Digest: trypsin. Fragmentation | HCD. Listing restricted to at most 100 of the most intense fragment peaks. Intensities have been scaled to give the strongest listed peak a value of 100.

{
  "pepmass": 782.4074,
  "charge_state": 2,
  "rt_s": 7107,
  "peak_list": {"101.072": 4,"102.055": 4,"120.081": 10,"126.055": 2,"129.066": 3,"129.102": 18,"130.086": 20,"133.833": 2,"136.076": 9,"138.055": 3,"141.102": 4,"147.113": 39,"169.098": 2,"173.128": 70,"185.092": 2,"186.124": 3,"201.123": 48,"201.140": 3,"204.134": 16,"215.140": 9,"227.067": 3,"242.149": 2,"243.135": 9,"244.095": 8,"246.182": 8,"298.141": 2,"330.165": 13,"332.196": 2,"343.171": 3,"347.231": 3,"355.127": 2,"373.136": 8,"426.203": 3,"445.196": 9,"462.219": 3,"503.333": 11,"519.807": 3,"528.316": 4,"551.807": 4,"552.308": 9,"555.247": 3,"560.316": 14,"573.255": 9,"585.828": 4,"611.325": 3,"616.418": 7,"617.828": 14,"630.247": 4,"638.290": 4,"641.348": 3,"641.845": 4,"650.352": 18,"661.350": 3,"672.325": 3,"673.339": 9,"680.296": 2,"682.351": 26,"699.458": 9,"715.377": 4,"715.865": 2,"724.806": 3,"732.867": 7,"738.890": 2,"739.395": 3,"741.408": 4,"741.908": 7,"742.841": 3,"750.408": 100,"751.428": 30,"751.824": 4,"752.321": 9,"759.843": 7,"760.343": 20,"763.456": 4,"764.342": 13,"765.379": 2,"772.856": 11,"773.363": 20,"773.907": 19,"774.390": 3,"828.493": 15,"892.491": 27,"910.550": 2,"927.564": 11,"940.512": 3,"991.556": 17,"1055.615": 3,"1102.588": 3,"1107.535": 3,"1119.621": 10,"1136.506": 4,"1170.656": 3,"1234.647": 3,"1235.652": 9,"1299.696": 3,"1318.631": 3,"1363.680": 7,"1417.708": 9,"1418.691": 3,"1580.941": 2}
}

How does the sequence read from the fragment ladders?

The precursor has m/z 782.4074 and charge 2+, which gives a neutral mass of 1562.800 Da.

y series | from C-terminus | start H2O + H+ (19.018):
y1 147.113: +128.095 = K
y2 246.182: +99.069 = V
y3 347.231: +101.049 = T
y4 503.333: +156.102 = R
y5 616.418: +113.085 = L/I
y6 763.456: +147.038 = M(+15.99)
y7 892.491: +129.035 = E
y8 991.556: +99.065 = V
y9 1119.621: +128.065 = Q
y10 1234.647: +115.026 = D
y11 1363.680: +129.033 = E
MH+ - last y ion: 200.13 = a gap (could be L/I + S, or T + V, in either order)

The b series is read from the N-terminus and starts from a proton (1.007):
b2 201.123: +200.116 = a gap (could be L/I + S, or T + V, in either order)
b3 330.165: +129.042 = E
b4 445.196: +115.031 = D
b5 573.255: +128.059 = Q
b6 672.325: +99.070 = V
b 1318.631: +646.306 = residues not identified by this step
b 1417.708: +99.077 = V
Step from the last b ion to MH+ less water: 128.09 = K

Putting the steps together: [200.116]EDQVEM[+15.9949]LRTVK. This is not a full sequence. L is written for L/I.

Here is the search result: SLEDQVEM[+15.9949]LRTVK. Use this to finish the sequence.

SL accounts for the 200.116 gap (calc. 200.116).
The peptide's calculated mass is 1562.797 Da.

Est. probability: 99%
Explained peaks:
101.07: imm(Q)
102.06: imm(E)
129.10: y1-H2O
130.09: y1-NH3
147.11: y1
173.13: a2
201.12: b2
215.14: internal LE-CO
243.14: internal LE
244.10: internal DQ
246.18: y2
330.17: b3
347.23: y3
355.13: internal EDQ-H2O
373.14: internal EDQ
445.20: b4
503.33: y4
528.32: y9-CH4SO++
551.81: y9-NH3++
555.25: b5-H2O
560.32: y9++
573.26: b5
585.83: y10-CH4SO++
616.42: y5
617.83: y10++
650.35: y11-CH4SO++
672.33: b6
673.34: y11-H2O++
682.35: y11++
699.46: y6-CH4SO
738.89: y12++
739.40: y12++ isotope
750.41: p-CH4SO++
763.46: y6
773.91: p-NH3++
828.49: y7-CH4SO
892.49: y7
927.56: y8-CH4SO
991.56: y8
1102.59: y9-NH3
1119.62: y9
1170.66: y10-CH4SO
1234.65: y10
1299.70: y11-CH4SO
1318.63: b11
1363.68: y11
1417.71: b12